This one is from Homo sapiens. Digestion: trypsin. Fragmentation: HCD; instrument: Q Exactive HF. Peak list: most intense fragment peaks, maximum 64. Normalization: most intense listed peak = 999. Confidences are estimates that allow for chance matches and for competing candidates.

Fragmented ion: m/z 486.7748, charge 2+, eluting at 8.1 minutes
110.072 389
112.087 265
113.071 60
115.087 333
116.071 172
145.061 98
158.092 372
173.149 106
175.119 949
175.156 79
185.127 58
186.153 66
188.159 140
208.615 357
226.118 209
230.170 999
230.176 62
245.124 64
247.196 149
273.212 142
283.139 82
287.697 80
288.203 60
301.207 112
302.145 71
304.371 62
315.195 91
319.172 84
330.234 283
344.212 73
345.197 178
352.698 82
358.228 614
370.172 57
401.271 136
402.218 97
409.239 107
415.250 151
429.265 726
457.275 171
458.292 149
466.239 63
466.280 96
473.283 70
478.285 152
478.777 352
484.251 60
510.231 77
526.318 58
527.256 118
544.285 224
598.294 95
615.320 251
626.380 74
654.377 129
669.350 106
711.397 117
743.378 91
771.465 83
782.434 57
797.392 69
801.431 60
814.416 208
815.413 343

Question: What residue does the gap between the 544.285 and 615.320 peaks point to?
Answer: The residue matching the gap of 71.035 is alanine (A), residue mass 71.037.

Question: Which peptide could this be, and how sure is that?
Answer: {"[TMT6plex]-QAPQGSR": 0.98}

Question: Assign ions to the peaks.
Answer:
175.119: y1
319.172: y3
544.285: y5
615.320: y6
358.228: b1
429.265: b2
526.318: b3
654.377: b4
711.397: b5
158.092: y1-NH3
245.124: y2-NH3
302.145: y3-NH3
527.256: y5-NH3
598.294: y6-NH3
330.234: a1
401.271: a2
626.380: a4
283.139: int PQG
370.172: int PQGS
112.087: Imm-R-NH3
230.170: cleaved tag